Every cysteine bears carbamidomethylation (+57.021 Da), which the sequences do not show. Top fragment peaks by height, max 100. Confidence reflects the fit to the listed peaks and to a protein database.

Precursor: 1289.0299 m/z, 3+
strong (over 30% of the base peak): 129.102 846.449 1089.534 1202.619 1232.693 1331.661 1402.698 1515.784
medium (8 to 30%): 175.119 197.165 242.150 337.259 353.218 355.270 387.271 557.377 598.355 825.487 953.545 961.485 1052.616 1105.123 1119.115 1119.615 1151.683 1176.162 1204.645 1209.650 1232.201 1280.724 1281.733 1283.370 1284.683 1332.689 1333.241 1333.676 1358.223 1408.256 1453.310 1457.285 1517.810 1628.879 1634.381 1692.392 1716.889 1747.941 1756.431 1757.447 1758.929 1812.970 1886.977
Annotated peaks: 175.119 y1+, 387.271 y3+, 557.377 y5+, 846.449 y7+, 961.485 y8+, 1089.534 y9+, 1202.619 y10+, 1331.661 y11+, 1402.698 y12+, 1515.784 y13+, 1628.879 y14+, 1886.977 y16+, 1634.381 y29++, 355.270 b3+, 598.355 b5+, 825.487 b8+, 953.545 b9+, 1052.616 b10+, 1151.683 b11+, 1280.724 b12+, 1119.115 b20++, 1232.201 b22++, 1284.683 y22-NH3++, 337.259 b3-H2O+, 1283.370 prec-NH3+++, 242.150 int LQ, 1119.615 b20++ isotope, 1232.693 b22++ isotope, 1281.733 b12+ isotope
Suggested sequence: KILQDGGLQVVEKQNLSKEELIAELQDCEGLIVR
Confidence: 0.99
Modifications: only the fixed ones | Theoretical neutral mass: 3864.0667 Da | Error: +0.3 ppm | Intensity explained: 68% | Bond coverage: 19 of 33 | Organism: Homo sapiens | Neutral mass: 3864.068 Da

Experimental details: The sample was sourced from Homo sapiens. Sample details: clinical group: histologically normal; time: fetal; material: ovary; extract: basic reversed-phase peptide fractionation; method: basic reversed-phase fractionation, LTQ Orbitrap Elite; fraction: 24. Protein cleavage by trypsin. The method of fragmentation was HCD.